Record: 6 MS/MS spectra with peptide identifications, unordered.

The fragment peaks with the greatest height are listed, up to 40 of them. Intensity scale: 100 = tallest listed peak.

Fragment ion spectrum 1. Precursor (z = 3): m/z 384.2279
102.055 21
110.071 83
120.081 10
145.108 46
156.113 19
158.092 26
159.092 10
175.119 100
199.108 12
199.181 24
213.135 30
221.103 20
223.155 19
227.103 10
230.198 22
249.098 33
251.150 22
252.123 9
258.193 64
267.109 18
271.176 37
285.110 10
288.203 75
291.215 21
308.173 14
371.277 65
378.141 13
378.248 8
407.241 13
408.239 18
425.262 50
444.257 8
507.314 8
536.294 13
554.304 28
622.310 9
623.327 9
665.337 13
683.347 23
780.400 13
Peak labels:
- immonium E, 102.055
- immonium H, 110.071
- cleaved tag, 145.108
- y1-NH3+, 158.092
- y1+, 175.119
- int. PE-CO, 199.108
- y3++, 213.135
- int. HL-CO, 223.155
- int. PE, 227.103
- a1+, 230.198
- int. EH-H2O, 249.098
- int. HL, 251.150
- b1+, 258.193
- int. EH, 267.109
- y2-NH3+, 271.176
- y2+, 288.203
- b2+, 371.277
- y3-NH3+, 408.239
- y3+, 425.262
- y4-H2O+, 536.294
- y4+, 554.304
- y5-H2O+, 665.337
- y5+, 683.347
- y6+, 780.400
Ranked matches:
#1 (+144.10)-LLPEEHLR: firm, 99%
Calculated monoisotopic mass: 1149.6628 Da
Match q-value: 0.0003
Taxon: Mus musculus
Neutral mass: 1149.662 Da

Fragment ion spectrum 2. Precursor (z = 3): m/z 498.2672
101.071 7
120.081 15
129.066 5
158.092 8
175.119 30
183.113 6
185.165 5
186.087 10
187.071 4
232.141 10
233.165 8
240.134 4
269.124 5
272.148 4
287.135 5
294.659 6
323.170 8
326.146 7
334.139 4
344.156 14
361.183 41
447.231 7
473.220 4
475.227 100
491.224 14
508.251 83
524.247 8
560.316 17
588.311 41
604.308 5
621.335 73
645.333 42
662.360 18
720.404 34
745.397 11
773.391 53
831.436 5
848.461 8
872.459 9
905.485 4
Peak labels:
- immonium Q, 101.071
- y1-NH3+, 158.092
- y1+, 175.119
- int. GTQ-H2O, 269.124
- int. GTQ, 287.135
- y6++, 323.170
- b4+, 621.335
- y6+, 645.333
- b6-NH3+, 831.436
- b6+, 848.461
- y8+, 872.459
Ranked matches:
#1 (+144.10)-YVDVLNPSGTQR: good, 90%
Calculated monoisotopic mass: 1491.7803 Da
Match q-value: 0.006
Taxon: Mus musculus
Neutral mass: 1491.780 Da

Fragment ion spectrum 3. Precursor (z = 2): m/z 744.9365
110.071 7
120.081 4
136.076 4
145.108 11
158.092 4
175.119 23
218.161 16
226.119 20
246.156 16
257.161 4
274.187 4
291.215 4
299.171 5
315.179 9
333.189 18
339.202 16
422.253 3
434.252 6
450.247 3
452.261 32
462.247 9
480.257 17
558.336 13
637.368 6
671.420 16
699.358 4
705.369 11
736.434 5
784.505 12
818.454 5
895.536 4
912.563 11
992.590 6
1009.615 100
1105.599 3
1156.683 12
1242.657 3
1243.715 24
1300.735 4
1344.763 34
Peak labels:
- immonium F, 120.081
- cleaved tag, 145.108
- y1-NH3+, 158.092
- y1+, 175.119
- a1+, 218.161
- int. PQ, 226.119
- b1+, 246.156
- y2-NH3+, 257.161
- y2+, 274.187
- int. LGQ, 299.171
- b2-H2O+, 315.179
- b2+, 333.189
- int. PQI, 339.202
- a3+, 452.261
- b3-H2O+, 462.247
- b3+, 480.257
- y5+, 558.336
- int. PQILGQ, 637.368
- y6+, 671.420
- b5+, 705.369
- y7+, 784.505
- b6+, 818.454
- y8-NH3+, 895.536
- y8+, 912.563
- y9-NH3+, 992.590
- y9+, 1009.615
- y10+, 1156.683
- y11+, 1243.715
Ranked matches:
#1 (+144.10)-TSFPQILGQVVR: firm, 99%
Calculated monoisotopic mass: 1487.8582 Da
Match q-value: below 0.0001
Taxon: Mus musculus
Neutral mass: 1487.858 Da

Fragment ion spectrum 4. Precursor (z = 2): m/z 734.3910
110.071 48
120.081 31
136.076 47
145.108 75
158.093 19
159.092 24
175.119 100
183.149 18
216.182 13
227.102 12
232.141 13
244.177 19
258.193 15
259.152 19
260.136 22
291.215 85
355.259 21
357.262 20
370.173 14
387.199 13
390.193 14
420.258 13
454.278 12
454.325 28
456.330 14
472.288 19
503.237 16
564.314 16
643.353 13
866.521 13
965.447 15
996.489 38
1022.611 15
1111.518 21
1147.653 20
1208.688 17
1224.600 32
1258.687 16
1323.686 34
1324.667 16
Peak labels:
- immonium Y, 136.076
- cleaved tag, 145.108
- y1-NH3+, 158.093
- y1+, 175.119
- a1+, 216.182
- b1+, 244.177
- b2+, 357.262
- b3-H2O+, 454.278
- b3+, 472.288
- y8+, 996.489
- y9+, 1111.518
- y10+, 1224.600
Ranked matches:
#1 (+144.10)-VLDC(+57.02)LQGISYR: good, 90%
Calculated monoisotopic mass: 1466.7673 Da
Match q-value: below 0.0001
Taxon: Mus musculus
Neutral mass: 1466.767 Da

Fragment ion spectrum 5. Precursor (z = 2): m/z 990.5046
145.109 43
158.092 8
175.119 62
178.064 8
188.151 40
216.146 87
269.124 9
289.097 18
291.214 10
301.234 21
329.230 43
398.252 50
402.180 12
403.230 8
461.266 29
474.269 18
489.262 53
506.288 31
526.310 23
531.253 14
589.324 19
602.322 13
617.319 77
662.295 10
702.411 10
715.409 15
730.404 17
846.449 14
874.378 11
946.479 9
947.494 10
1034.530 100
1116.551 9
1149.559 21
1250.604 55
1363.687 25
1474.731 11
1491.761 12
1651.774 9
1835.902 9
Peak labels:
- cleaved tag, 145.109
- y1-NH3+, 158.092
- y1+, 175.119
- a1+, 188.151
- b1+, 216.146
- int. C(+57.02)Q, 289.097
- a2+, 301.234
- b2+, 329.230
- int. LC(+57.02)Q, 402.180
- y3+, 403.230
- a3+, 461.266
- y4+, 474.269
- b3+, 489.262
- a4+, 589.324
- y5+, 602.322
- b4+, 617.319
- a5+, 702.411
- y6+, 715.409
- b5+, 730.404
- y7+, 846.449
- b7+, 946.479
- y8+, 947.494
- y9+, 1034.530
- b9-H2O+, 1116.551
- y10+, 1149.559
- y11+, 1250.604
- y12+, 1363.687
- y13-NH3+, 1474.731
- y14+, 1651.774
Ranked matches:
#1 (+144.10)-ALC(+57.02)QITDSTMLQAVER: firm, 99%
Calculated monoisotopic mass: 1978.9938 Da
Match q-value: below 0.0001
Taxon: Mus musculus
Neutral mass: 1978.995 Da

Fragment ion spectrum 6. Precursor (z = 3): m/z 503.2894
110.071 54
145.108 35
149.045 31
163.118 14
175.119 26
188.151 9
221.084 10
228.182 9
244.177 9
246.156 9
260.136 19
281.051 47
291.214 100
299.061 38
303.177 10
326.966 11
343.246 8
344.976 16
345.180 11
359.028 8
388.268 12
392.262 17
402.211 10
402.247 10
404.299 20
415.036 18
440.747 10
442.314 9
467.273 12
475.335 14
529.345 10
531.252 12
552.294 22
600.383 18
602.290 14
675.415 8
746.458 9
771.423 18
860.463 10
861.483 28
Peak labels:
- immonium H, 110.071
- cleaved tag, 145.108
- y1+, 175.119
- y4+, 529.345
- y5+, 600.383
- b5+, 771.423
Ranked matches:
#1 (+144.10)-RLENNHAQLLR: good, 90%
Calculated monoisotopic mass: 1506.8501 Da
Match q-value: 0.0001
Taxon: Mus musculus
Neutral mass: 1506.846 Da

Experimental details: Sample species: Mus musculus. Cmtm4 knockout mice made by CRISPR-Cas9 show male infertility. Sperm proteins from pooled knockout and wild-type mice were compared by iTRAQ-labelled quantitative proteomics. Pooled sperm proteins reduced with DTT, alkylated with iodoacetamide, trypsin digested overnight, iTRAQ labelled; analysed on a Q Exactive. The sample: material: sperm; itraq mix: Cmtm4 knockout and wild type. Digested with trypsin. Instrument of acquisition: Q Exactive.